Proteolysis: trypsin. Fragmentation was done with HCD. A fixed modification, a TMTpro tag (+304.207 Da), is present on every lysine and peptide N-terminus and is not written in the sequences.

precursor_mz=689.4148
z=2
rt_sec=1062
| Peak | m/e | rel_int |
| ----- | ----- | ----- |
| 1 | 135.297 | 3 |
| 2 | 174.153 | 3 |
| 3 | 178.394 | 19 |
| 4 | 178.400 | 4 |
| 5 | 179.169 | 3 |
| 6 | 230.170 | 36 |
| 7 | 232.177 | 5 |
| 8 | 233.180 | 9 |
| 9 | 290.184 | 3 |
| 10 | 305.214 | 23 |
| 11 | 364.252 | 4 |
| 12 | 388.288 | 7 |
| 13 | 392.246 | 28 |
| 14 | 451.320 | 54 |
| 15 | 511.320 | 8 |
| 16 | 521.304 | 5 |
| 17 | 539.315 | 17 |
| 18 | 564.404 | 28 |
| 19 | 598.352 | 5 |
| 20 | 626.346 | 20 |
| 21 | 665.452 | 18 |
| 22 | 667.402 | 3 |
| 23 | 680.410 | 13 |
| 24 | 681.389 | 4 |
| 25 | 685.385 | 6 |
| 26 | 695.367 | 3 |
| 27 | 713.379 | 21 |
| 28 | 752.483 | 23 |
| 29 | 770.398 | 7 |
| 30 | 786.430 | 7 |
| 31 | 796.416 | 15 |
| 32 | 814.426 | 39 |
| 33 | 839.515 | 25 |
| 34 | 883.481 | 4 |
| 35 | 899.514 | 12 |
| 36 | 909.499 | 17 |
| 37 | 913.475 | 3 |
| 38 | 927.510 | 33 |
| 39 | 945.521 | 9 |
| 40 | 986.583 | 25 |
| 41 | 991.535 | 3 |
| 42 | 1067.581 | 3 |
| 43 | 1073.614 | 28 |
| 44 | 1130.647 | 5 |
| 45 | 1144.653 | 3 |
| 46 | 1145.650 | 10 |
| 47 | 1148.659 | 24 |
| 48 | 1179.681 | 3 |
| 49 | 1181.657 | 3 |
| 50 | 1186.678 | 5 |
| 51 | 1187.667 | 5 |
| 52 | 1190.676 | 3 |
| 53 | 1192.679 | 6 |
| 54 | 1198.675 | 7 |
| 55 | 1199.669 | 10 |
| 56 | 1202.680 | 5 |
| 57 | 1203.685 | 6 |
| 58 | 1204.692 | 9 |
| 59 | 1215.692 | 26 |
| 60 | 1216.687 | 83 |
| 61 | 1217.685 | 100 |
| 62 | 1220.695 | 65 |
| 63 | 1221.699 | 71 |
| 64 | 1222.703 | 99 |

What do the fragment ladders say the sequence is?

The precursor appears at m/z 689.4148 with charge 2+; its neutral mass is 1376.815 Da.

y ions, from the C-terminus, starting at water plus a proton (19.018):
y1 451.320: +432.302 = K(+304.21)
y2 564.404: +113.084 = L/I
y3 665.452: +101.048 = T
y4 752.483: +87.031 = S
y5 839.515: +87.032 = S
y6 986.583: +147.068 = F
Whole peptide (MH+) minus the last y ion: 391.24 = S with the terminal +304.21

b series read N-terminus first; origin at a proton (1.007):
b1 392.246: +391.239 = S with the terminal +304.21
b2 539.315: +147.069 = F
b3 626.346: +87.031 = S
b4 713.379: +87.033 = S
b5 814.426: +101.047 = T
b6 927.510: +113.084 = L/I
Beyond the last b ion, up to the whole peptide (MH+, less water): 432.30 = K(+304.21)

We match the spectrum to SFSSTLK, calculated mass 1376.816 Da. Caveat: nothing in these steps tells L from I.

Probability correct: 99%
Explained peaks: 451.320 y1, 814.426 b5, 927.510 b6, 564.404 y2, 392.246 b1, 986.583 y6, 839.515 y5, 752.483 y4, 305.214 intact tag, 713.379 b4, 626.346 b3, 665.452 y3, 539.315 b2, 909.499 b6-18, 796.416 b5-18, 680.410 precursor-18^2, 899.514 a6, 511.320 a2, 786.430 a5, 685.385 a4, 521.304 b2-18, 598.352 a3, 364.252 a1, 695.367 b4-18